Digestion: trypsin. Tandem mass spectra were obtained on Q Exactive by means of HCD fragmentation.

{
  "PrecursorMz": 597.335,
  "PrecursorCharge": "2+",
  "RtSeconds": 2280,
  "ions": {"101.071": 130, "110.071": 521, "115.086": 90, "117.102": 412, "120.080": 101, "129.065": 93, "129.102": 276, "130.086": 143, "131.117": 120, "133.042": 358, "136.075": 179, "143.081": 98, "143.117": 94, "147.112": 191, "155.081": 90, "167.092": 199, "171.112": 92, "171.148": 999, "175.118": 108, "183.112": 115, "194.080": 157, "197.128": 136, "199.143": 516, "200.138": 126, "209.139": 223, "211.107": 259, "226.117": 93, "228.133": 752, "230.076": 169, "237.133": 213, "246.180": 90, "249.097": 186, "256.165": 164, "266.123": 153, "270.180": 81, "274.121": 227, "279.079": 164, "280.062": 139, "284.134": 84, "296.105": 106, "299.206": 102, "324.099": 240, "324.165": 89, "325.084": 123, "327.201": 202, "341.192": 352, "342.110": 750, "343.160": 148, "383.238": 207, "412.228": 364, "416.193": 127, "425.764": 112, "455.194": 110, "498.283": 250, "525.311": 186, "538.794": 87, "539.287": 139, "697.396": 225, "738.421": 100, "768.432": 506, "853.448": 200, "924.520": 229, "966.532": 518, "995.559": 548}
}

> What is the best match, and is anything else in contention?
  VQLDNLQHVK, 0.99

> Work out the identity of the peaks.
101.071: imm. Q
110.071: imm. H
129.102: y1-H2O
130.086: y1-NH3
147.112: y1
200.138: a2
211.107: b2-NH3
228.133: b2
246.180: y2
343.160: int LDN
383.238: y3
538.794: y9-H2O++
539.287: y9-NH3++
738.421: y6
853.448: y7
966.532: y8